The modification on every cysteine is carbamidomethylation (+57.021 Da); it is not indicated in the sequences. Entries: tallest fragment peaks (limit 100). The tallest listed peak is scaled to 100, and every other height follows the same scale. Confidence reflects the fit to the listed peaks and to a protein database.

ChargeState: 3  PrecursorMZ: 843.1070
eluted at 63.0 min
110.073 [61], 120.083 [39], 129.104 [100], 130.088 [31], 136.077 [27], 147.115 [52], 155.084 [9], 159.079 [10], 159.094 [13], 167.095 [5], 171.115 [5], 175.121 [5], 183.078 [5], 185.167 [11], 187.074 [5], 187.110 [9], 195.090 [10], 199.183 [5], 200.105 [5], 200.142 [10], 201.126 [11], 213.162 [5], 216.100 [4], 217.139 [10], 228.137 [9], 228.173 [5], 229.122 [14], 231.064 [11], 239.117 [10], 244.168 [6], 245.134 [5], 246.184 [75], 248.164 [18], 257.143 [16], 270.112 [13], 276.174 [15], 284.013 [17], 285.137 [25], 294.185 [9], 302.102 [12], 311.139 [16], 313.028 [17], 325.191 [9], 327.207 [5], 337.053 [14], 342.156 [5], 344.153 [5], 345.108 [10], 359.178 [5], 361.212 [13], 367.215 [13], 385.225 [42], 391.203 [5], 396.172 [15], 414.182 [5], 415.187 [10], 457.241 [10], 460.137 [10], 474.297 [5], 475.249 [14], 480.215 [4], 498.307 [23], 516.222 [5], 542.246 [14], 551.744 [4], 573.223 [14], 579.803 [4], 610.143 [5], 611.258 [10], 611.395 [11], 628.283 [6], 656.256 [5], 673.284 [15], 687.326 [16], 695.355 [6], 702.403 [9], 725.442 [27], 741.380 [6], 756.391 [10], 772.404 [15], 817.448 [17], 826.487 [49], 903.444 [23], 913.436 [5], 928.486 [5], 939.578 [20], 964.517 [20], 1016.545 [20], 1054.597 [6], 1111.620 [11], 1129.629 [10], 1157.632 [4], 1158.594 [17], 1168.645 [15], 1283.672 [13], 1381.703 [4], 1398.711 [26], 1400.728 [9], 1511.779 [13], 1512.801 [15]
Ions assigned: imm(H) (110.073) | imm(F) (120.083) | y1-H2O (129.104) | y1-NH3 (130.088) | y1 (147.115) | b4-NH3^2 (216.100) | y2 (248.164) | internal-DGP (270.112) | b2 (276.174) | internal-PLN (325.191) | internal-DDGG (345.108) | internal-LNM (359.178) | y3-H2O (367.215) | y3 (385.225) | b3 (391.203) | y4 (498.307) | y5 (611.395) | y6 (725.442) | y14^2 (756.391) | b7 (772.404) | y7 (826.487) | b8 (903.444) | y8 (939.578) | b9 (1016.545) | y9 (1054.597) | y10 (1111.620) | b10 (1129.629) | y11 (1168.645) | y12 (1283.672) | y13 (1398.711) | y14 (1511.779)
Potential peptides:
1. FKDGPLNMILDDGGDLTNLIHTK, probability 0.99
Mods: none
Monoisotopic mass: 2526.2788 Da
Protein: Adenosylhomocysteinase (AHCY, P23526)
Species: Homo sapiens
Neutral mass: 2526.299 Da
Order not fixed by the main ion series: F1-K2, G4-N7

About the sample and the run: The sample derives from Homo sapiens. Spectra were acquired by HCD fragmentation.